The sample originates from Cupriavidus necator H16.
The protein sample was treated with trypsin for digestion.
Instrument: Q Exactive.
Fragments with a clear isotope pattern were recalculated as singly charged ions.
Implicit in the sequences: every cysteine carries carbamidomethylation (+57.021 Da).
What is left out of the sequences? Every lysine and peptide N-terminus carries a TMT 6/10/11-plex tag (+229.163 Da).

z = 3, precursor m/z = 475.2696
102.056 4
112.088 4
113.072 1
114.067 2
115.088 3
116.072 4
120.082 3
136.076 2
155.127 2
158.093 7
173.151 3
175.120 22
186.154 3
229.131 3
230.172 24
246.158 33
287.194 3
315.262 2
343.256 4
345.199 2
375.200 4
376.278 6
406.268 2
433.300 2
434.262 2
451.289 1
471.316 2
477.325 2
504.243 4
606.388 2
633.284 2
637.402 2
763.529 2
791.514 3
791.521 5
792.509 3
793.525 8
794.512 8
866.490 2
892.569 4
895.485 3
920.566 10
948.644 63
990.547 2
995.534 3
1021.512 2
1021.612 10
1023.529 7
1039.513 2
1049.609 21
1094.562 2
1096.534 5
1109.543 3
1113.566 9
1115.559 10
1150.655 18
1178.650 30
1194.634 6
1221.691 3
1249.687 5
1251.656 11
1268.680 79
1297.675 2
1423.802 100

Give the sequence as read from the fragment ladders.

Taking the precursor at m/z 475.2696 with its charge of 3+, we get a neutral mass of 1422.787 Da.

The y series goes from the C-terminus, and its starting value is water plus a proton (19.018):
y1 175.120: +156.102 = R
y2 246.158: +71.038 = A
y3 375.200: +129.042 = E
y4 504.243: +129.043 = E
y5 633.284: +129.041 = E
y6 990.547: +357.263 = K(+229.16)
Going from the last y ion to the whole peptide (MH+): 433.25 = a gap, perhaps F + G, after taking off the terminal +229.16

In the b series, reading runs from the N-terminus and begins at a proton (1.007):
b1 287.194: +286.187 = G with the terminal +229.16
b2 434.262: +147.068 = F
b3 791.521: +357.259 = K(+229.16)
b4 920.566: +129.045 = E
b5 1049.609: +129.043 = E
b6 1178.650: +129.041 = E
b7 1249.687: +71.037 = A
What remains between the final b ion and the whole peptide (MH+, less water)? 156.10 = R

Peptide match GFKEEEAR; calc. mass 1422.787 Da.

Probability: 99%
Peaks accounted for: y1 (175.120); y2 (246.158); y3 (375.200); y4 (504.243); y5 (633.284); y6 (990.547); b1 (287.194); b2 (434.262); b3 (791.521); b4 (920.566); b5 (1049.609); b6 (1178.650); b7 (1249.687); y1-NH3 (158.093); y2-NH3 (229.131); a2 (406.268); a3 (763.529); a4 (892.569); a5 (1021.612); a6 (1150.655); a7 (1221.691); prec (1423.802); immonium E (102.056); immonium R-NH3 (112.088); immonium F (120.082); tag ion (230.172)